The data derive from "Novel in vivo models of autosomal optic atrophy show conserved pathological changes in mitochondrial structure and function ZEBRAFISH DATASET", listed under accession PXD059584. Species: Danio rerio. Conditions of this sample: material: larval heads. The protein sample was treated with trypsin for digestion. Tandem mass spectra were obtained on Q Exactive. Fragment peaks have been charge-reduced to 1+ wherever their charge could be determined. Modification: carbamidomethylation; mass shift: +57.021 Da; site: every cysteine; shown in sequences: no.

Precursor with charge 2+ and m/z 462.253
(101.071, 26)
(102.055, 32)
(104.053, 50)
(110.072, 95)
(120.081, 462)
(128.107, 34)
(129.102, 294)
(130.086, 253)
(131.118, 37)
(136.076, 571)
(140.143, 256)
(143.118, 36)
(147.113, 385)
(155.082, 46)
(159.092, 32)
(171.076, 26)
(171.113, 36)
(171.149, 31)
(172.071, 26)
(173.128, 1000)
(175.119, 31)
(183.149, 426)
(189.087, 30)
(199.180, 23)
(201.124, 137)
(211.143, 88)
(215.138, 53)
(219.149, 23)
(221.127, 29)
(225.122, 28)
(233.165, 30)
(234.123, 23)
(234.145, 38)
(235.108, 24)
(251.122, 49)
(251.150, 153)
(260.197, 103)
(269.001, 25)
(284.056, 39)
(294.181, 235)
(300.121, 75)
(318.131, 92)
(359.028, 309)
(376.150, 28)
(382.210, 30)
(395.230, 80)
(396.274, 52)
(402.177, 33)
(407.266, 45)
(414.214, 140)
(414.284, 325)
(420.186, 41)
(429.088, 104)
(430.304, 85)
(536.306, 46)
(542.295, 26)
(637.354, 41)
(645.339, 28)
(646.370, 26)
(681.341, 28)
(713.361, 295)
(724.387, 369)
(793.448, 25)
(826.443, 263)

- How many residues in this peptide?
  Peptide length = 8 residues.

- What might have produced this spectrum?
  PLGNFTFK 0.99

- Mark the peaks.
  120.081 (imm F) | 129.102 (y1-H2O) | 130.086 (y1-NH3) | 147.113 (y1) | 183.149 (a2) | 211.143 (b2) | 294.181 (y2) | 382.210 (b4) | 395.230 (y3) | 420.186 (internal-GNFT) | 542.295 (y4) | 713.361 (y6) | 826.443 (y7)

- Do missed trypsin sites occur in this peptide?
  There are none.

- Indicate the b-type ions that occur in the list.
  b2 and b4.